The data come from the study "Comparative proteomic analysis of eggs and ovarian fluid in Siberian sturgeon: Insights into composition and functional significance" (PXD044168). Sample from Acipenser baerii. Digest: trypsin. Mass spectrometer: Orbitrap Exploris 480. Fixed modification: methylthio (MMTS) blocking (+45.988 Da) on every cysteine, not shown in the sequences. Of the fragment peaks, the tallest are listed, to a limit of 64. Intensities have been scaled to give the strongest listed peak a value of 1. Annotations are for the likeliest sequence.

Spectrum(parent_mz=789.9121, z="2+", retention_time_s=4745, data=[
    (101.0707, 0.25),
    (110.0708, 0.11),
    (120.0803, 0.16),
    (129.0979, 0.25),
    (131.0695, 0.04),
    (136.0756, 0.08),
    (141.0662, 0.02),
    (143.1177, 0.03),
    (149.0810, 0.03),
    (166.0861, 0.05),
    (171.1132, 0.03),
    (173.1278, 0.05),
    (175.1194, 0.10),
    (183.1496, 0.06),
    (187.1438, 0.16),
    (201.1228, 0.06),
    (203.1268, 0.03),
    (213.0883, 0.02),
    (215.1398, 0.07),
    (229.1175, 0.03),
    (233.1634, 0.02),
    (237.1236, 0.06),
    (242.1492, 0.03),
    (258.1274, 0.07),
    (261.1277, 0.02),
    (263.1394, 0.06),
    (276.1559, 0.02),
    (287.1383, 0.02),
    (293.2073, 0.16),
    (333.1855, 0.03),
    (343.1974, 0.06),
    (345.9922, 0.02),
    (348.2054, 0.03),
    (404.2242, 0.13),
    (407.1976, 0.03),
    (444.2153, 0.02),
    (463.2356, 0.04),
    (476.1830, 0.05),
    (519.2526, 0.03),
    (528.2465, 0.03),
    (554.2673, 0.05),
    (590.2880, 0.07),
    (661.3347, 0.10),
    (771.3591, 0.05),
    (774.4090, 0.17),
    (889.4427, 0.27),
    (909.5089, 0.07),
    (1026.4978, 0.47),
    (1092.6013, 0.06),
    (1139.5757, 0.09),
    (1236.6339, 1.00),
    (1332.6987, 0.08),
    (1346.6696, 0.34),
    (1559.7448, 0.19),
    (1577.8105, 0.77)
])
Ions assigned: 101.0707 [imm. Q]; 110.0708 [imm. H]; 175.1194 [y1+]; 187.1438 [a2+]; 201.1228 [internal-DL-CO]; 215.1398 [b2+]; 229.1175 [internal-DL]; 242.1492 [internal-LQ]; 333.1855 [y3+]; 343.1974 [b3+]; 348.2054 [internal-PLH]; 404.2242 [y4+]; 519.2526 [y5+]; 590.2880 [y6+]; 661.3347 [y7+]; 774.4090 [y8+]; 889.4427 [y9+]; 1026.4978 [y10+]; 1139.5757 [y11+]; 1236.6339 [y12+]; 1346.6696 [y13-H2O+]
Plausible peptides:
1. TLQPLHDLAADAASR: high, 99%
Molecular formula: C67H111N21O23 | Calculated monoisotopic mass: 1577.8162 Da | Precursor error: -4.1 ppm | Share of listed intensity explained: 57% | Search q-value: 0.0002 | Stretches of unproven order: T1-L2, A13-S14